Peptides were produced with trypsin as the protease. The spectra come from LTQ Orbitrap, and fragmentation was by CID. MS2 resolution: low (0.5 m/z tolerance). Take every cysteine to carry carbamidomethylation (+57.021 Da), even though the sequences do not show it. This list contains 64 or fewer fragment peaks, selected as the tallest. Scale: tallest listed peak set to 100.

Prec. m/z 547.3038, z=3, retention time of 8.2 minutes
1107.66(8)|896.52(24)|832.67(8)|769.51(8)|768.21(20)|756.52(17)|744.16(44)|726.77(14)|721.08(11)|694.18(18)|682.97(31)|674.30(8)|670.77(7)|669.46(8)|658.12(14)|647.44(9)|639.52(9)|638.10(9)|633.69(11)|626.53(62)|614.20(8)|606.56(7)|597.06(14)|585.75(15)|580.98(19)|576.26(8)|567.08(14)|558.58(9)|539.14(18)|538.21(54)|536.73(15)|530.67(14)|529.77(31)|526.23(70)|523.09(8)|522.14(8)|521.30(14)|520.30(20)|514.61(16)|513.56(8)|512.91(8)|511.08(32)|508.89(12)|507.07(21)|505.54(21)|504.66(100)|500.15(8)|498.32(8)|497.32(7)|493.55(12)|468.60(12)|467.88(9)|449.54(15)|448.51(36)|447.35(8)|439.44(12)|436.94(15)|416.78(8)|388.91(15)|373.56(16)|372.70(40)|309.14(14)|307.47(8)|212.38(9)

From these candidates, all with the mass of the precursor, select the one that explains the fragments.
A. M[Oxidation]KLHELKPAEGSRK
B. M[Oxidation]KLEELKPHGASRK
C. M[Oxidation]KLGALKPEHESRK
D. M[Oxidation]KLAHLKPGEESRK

The answer is A. Matched ions (b and y): 17 for A, 7 for B, 5 for C and 7 for D.

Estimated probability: 99%
Fragment ions:
| m/z | ion |
|---|---|
| 447.35 | y4+ |
| 576.26 | y5+ |
| 744.16 | y7+ |
| 372.70 | y7++ |
| 436.94 | y8++ |
| 493.55 | y9++ |
| 626.53 | y11++ |
| 682.97 | y12++ |
| 388.91 | b3+ |
| 526.23 | b4+ |
| 768.21 | b6+ |
| 896.52 | b7+ |
| 448.51 | b7++ |
| 497.32 | b8++ |
| 597.06 | b10++ |
| 669.46 | b12++ |
| 638.10 | b5-NH3+ |